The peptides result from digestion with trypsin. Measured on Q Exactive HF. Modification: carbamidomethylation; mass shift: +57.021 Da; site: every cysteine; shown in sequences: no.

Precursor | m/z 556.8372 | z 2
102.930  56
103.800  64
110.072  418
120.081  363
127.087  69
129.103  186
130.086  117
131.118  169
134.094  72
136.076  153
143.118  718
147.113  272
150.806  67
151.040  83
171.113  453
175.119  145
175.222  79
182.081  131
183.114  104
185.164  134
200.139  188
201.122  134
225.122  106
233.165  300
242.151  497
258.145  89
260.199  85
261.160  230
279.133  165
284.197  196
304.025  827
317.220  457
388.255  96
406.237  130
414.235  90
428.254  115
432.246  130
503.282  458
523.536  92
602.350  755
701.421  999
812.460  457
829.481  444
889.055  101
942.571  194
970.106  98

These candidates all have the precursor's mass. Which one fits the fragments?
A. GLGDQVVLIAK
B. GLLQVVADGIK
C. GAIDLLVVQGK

GLLQVVADGIK, labeled B. Matched b and y ions by option: 3 for A, 11 for B and 2 for C.

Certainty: 0.99
Labelled peaks: 129.103 is y(1)-H2O, 130.086 is y(1)-NH3, 143.118 is a(2), 147.113 is y(1), 171.113 is b(2), 242.151 is internal LQ, 260.199 is y(2), 284.197 is b(3), 317.220 is y(3), 406.237 is y(8)-H2O^2, 414.235 is y(4)-H2O, 432.246 is y(4), 503.282 is y(5), 602.350 is y(6), 701.421 is y(7), 812.460 is y(8)-NH3, 829.481 is y(8), 942.571 is y(9)